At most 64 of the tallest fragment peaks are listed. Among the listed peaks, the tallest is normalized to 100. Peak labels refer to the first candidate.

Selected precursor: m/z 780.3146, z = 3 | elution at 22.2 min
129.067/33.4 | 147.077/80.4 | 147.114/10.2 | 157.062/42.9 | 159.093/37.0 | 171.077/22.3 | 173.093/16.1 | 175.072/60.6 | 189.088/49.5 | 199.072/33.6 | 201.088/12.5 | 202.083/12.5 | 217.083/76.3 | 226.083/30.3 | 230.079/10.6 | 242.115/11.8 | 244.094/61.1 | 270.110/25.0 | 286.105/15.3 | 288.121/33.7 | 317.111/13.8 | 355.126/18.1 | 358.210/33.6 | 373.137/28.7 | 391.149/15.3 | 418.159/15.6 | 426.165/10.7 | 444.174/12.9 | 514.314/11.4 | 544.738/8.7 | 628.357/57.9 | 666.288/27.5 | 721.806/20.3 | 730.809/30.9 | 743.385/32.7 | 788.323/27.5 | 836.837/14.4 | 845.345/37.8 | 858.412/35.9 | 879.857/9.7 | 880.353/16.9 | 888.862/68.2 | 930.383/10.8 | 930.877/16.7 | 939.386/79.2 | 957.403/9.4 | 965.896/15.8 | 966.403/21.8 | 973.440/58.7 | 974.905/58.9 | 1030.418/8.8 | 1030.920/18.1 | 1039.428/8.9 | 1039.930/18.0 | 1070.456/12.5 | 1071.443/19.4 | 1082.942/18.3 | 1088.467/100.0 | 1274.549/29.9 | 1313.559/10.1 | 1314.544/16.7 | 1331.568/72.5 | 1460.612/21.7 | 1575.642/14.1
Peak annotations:
y1 +K: 147.11
y3 +PN: 358.21
y4 +R: 514.31
y5 +N: 628.36
y6 +D: 743.39
y7 +D: 858.41
y8 +D: 973.44
y9 +D: 1088.47
y9²⁺: 544.74
y10 +W: 1274.55
y11 +G: 1331.57
y11²⁺: 666.29
y12 +E: 1460.61
y12²⁺: 730.81
y13 +D: 1575.64
y13²⁺: 788.32
y14²⁺ +N: 845.35
y15²⁺ +S: 888.86
y16²⁺ +T: 939.39
y17²⁺ +A: 974.91
y18²⁺ +E: 1039.43
y19²⁺ +S: 1082.94
b2 +SS: 175.07
b4 +SE: 391.15
y9-H2O: 1070.46
y9-NH3: 1071.44
y11-H2O: 1313.56
y11-NH3: 1314.54
y12-H2O²⁺: 721.81
y14-NH3²⁺: 836.84
y15-H2O²⁺: 879.86
y15-NH3²⁺: 880.35
y16-H2O²⁺: 930.38
y16-NH3²⁺: 930.88
y17-H2O²⁺: 965.90
y18-H2O²⁺: 1030.42
y18-NH3²⁺: 1030.92
b2-H2O: 157.06
b3-H2O: 244.09
b4-H2O: 373.14
b5-H2O: 444.17
a2: 147.08
internal TS-H2O: 171.08
internal AT: 173.09
internal TS: 189.09
internal SE-H2O: 199.07
internal EA: 201.09
internal SN: 202.08
internal SE: 217.08
internal ND: 230.08
internal SEA-H2O: 270.11
internal SEA: 288.12
internal SND: 317.11
internal TSND: 418.16
immonium W: 159.09
y17-H2O²⁺+i: 966.40
y18²⁺+i: 1039.93
Peptide: SSSEATSNDEGWDDDDNRPNK 99%
Mods: none; Monoisotopic mass: 2337.9218 Da; Matched intensity: 93%; Bond coverage: 18 of 20; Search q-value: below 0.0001; Neutral mass: 2337.922 Da

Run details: Digest: trypsin. Setup: Orbitrap Exploris 480, HCD.